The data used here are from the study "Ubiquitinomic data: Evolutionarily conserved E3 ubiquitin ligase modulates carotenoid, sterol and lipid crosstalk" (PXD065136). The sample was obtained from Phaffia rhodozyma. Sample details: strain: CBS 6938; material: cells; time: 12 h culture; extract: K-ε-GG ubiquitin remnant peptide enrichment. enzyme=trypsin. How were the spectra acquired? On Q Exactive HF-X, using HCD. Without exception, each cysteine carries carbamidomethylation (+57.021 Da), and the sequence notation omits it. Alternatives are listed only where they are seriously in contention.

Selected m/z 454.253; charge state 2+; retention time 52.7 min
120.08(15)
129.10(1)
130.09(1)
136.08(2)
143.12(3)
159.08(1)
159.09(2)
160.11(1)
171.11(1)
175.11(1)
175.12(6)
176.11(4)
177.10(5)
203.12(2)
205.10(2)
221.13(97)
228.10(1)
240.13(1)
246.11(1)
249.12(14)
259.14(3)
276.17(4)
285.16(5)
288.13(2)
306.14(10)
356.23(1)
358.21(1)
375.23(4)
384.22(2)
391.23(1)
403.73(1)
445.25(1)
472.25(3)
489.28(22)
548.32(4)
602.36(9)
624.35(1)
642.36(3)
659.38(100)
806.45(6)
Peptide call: TFGINVTR - almost certain, 99%
Modifications: none
Elemental formula: C40H66N12O12
Matched intensity: 92%
Backbone bonds with an ion: 7 of 7
Protein: Pentafunctional AROM polypeptide (A0A0F7SV77)
Species: Phaffia rhodozyma
Measured neutral mass: 906.491 Da
Annotation: 175.12 (y1); 276.17 (y2); 375.23 (y3); 489.28 (y4); 602.36 (y5); 659.38 (y6); 806.45 (y7); 403.73 (y7(2+)); 249.12 (b2); 306.14 (b3); 259.14 (y2-NH3); 358.21 (y3-NH3); 472.25 (y4-NH3); 642.36 (y6-NH3); 288.13 (b3-H2O); 221.13 (a2); 445.25 (precursor-H2O(2+)); 143.12 (internal GI-CO); 171.11 (internal GI); 177.10 (internal FG-CO); 205.10 (internal FG); 285.16 (internal GIN); 384.22 (internal GINV); 120.08 (imm. F)